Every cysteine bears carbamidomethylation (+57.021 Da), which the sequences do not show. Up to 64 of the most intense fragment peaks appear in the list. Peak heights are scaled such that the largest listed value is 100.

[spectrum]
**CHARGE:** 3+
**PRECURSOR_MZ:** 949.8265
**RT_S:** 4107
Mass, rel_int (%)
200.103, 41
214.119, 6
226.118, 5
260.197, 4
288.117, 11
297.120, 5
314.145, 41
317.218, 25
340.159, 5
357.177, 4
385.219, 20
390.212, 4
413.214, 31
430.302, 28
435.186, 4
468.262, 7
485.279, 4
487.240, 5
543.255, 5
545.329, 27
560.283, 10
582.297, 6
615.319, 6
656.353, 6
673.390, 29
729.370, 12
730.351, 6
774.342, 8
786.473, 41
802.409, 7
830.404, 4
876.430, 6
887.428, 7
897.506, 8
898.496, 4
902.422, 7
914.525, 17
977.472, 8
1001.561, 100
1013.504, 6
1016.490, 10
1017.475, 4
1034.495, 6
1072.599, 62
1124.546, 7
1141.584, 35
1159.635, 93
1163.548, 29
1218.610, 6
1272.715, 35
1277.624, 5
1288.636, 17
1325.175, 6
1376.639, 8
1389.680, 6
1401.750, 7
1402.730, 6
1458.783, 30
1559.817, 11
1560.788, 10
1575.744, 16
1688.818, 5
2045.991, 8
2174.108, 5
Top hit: AQNVFNKPNGAFTGEISASQLQDLGIK [very strong]
Modifications: none
Elemental formula: C125H199N35O41
Theoretical neutral mass: 2846.4563 Da
Mass error: +0.5 ppm
Matched intensity: 81%
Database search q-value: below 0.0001
Protein: Triosephosphate isomerase (SMACR_02004, A0A8S8ZJU5)
Species: Sordaria macrospora
Neutral mass: 2846.458 Da
Cleavage: one end was not made by the enzyme
Stretches of unproven order: A1-Q2, P8-N9, G10-A11, I26-K27
Fragment ions: y2 at 260.197 | y3 at 317.218 | y4 at 430.302 | y5 at 545.329 | y6 at 673.390 | y7 at 786.473 | y8 at 914.525 | y9 at 1001.561 | y10 at 1072.599 | y11 at 1159.635 | y12 at 1272.715 | y13 at 1401.750 | y14 at 1458.783 | y15 at 1559.817 | y21 at 2174.108 | b2 at 200.103 | b3 at 314.145 | b4 at 413.214 | b5 at 560.283 | b7 at 802.409 | b9 at 1013.504 | b11 at 1141.584 | b12 at 1288.636 | b13 at 1389.680 | b15 at 1575.744 | b16 at 1688.818 | y6-17 at 656.353 | y7-17^2+ at 385.219 | y8-17 at 897.506 | b3-17 at 297.120 | b5-17 at 543.255 | b11-17 at 1124.546 | int. NV at 214.119 | int. TGE at 288.117 | int. PNGA at 340.159 | int. LQD at 357.177 | int. FNK at 390.212 | int. FTGE at 435.186

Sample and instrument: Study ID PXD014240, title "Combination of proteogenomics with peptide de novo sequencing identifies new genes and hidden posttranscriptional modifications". Organism: Sordaria macrospora. Sample details: strain: R19027 (wild type); genotype: wild type; genome: PRJNA391581; material: mycelium; time: 7 days; medium: BMM liquid medium; method: trypsin digestion, pH 8. For digestion, trypsin was used.